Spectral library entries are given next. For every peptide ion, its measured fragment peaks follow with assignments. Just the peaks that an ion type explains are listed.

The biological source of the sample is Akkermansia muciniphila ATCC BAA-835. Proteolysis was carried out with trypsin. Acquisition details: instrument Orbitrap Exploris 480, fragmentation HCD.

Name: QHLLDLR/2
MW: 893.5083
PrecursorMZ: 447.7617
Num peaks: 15
110.071 234 immonium H
175.119 193 y1
248.114 190 b2-18
249.098 565 b2-17
251.151 79 HL internal
266.125 73 b2
288.203 999 y2
362.183 166 b3-17
383.732 96 y6(2+)
403.230 141 y3
438.756 449 precursor-18(2+)
516.315 283 y4
589.307 232 b5-18
590.295 158 b5-17
629.398 652 y5
Confidence: 0.99

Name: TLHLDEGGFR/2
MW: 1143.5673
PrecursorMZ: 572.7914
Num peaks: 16
110.071 391 immonium H
120.081 124 immonium F
175.119 135 y1
187.144 190 a2
223.155 101 LH-28 internal
251.150 144 LH internal
334.188 59 b3-18
352.198 275 b3
436.230 89 y4
465.725 999 y8(2+)
522.269 75 y9(2+)
565.271 163 y5
680.298 447 y6
691.336 53 b6-18
793.384 643 y7
930.443 279 y8
Confidence: 0.99

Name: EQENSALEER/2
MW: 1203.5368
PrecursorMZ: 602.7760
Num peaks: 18
102.055 241 a1
175.119 304 y1
240.098 654 b2-18
241.079 116 b2-17
244.092 85 EN internal
258.109 175 b2
304.161 370 y2
369.139 124 b3-18
433.204 484 y3
546.287 634 y4
570.215 107 b5-18
617.325 562 y5
704.357 674 y6
801.376 214 y7-17
818.400 730 y7
929.432 133 y8-18
930.422 274 y8-17
947.442 999 y8
Confidence: 0.99

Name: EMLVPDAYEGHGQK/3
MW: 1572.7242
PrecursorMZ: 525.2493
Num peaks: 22
102.055 72 a1
104.053 103 immonium M
129.102 245 y1-18
136.076 78 immonium Y
147.113 92 y1
185.092 298 PD-28 internal
213.087 274 PD internal
233.095 234 a2
261.090 173 b2
284.124 224 PDA internal
332.193 106 y3
356.164 224 b3-18
374.175 80 b3
469.251 64 y4
542.245 151 y10-18(2+)
551.251 999 y10(2+)
600.787 70 y11(2+)
655.316 191 y6
818.379 202 y7
889.416 336 y8
1004.443 353 y9
1101.499 150 y10
Confidence: 0.99

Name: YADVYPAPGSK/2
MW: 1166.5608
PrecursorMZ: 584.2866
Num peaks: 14
129.102 51 y1-18
136.075 999 immonium Y
207.113 275 a2
235.108 153 b2
350.134 322 b3
378.167 31 DVY internal
388.219 479 y4
421.208 106 a4
449.204 55 b4
459.255 50 y5
556.309 494 y6
719.372 312 y7
933.467 220 y9
1004.504 88 y10
Confidence: 0.99